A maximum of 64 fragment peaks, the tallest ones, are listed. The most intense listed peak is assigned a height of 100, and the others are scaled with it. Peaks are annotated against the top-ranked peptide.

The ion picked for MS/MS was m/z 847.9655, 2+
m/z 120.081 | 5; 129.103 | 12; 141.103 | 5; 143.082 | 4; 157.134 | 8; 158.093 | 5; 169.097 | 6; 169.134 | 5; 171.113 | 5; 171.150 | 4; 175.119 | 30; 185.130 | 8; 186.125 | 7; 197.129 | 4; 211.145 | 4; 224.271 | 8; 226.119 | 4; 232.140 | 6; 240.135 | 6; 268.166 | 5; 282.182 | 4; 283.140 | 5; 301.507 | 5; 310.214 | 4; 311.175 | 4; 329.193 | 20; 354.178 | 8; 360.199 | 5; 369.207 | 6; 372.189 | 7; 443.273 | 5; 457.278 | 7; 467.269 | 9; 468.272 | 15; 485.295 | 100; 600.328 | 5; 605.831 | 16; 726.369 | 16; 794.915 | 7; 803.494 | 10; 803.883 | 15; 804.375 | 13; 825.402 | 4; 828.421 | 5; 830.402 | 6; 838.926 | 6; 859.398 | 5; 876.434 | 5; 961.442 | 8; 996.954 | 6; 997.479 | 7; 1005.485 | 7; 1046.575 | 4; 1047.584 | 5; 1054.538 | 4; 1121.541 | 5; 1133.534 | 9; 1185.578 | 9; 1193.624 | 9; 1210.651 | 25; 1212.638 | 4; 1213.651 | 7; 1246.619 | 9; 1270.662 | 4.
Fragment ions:
  143.08 b2
  157.13 int. LA-CO
  158.09 y1-NH3
  169.13 int. PV-CO
  171.11 int. GL
  175.12 y1
  185.13 int. LA
  186.13 a3
  197.13 int. PV
  211.15 int. LP
  232.14 y2
  268.17 int. GLP
  310.21 int. LPV
  354.18 b5-H2O
  372.19 b5
  467.27 b6-H2O
  468.27 y4-NH3
  485.30 y4
  600.33 y5
  605.83 y11(2+)
  830.40 y7
  1193.62 y11-NH3
  1210.65 b13
Peptide: AAATGLPVLATEDPRGR - 99%
Modified residues: none; Monoisotopic mass: 1693.9111 Da; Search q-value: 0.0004; Measured neutral mass: 1693.916 Da; Residues whose order the peaks leave open: A3-G5, P7-A10, T11-E12, P14-R15

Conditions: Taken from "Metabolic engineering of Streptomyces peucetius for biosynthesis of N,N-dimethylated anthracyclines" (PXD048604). This one is from Streptomyces peucetius subsp. caesius. The protease here was trypsin. Run on Q Exactive HF, fragmented with HCD.